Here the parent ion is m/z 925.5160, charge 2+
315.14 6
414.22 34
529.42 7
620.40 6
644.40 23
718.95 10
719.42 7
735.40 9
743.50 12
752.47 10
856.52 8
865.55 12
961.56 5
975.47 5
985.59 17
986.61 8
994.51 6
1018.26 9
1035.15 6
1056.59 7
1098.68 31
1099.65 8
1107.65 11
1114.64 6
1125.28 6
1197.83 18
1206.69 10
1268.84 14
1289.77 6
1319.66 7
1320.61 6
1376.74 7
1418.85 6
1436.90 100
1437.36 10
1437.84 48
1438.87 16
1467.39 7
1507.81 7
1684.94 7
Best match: VGDAAPAAVIELVTEPVAK
How sure: 0.99
PTMs: none; Chemical formula: C83H140N20O27; Error: -1.2 ppm; Protein: Large ribosomal subunit protein bL17 (rplQ, B7GNB3); Organism: Bifidobacterium longum; Order not shown by the fragments: V1-A4, P6-A7, T14-K19
Peaks accounted for: {"644.40": "y6", "743.50": "y7", "856.52": "y8", "985.59": "y9", "1098.68": "y10", "1197.83": "y11", "1268.84": "y12", "1436.90": "y14", "718.95": "y14^2", "1507.81": "y15", "752.47": "b9", "865.55": "b10", "994.51": "b11", "1107.65": "b12", "1206.69": "b13", "735.40": "b9-NH3", "1289.77": "b14-H2O", "315.14": "a4", "414.22": "b5 or y4", "986.61": "y9 isotope", "1099.65": "y10 isotope"}

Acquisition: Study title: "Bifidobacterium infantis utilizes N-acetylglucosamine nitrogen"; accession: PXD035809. Organisms in this study: Bifidobacterium longum subsp. infantis and Bifidobacterium longum subsp. infantis ATCC 15697 = JCM 1222 = DSM 20088. Experimental condition: strain: ATCC 15697 (UMA 272); material: cells; medium: modified MRS with L-cysteine 0.03% only; time: mid-exponential phase. Proteins were proteolysed with trypsin. Measured on Orbitrap Fusion. Low-resolution MS/MS; allow 0.5 m/z on fragment masses.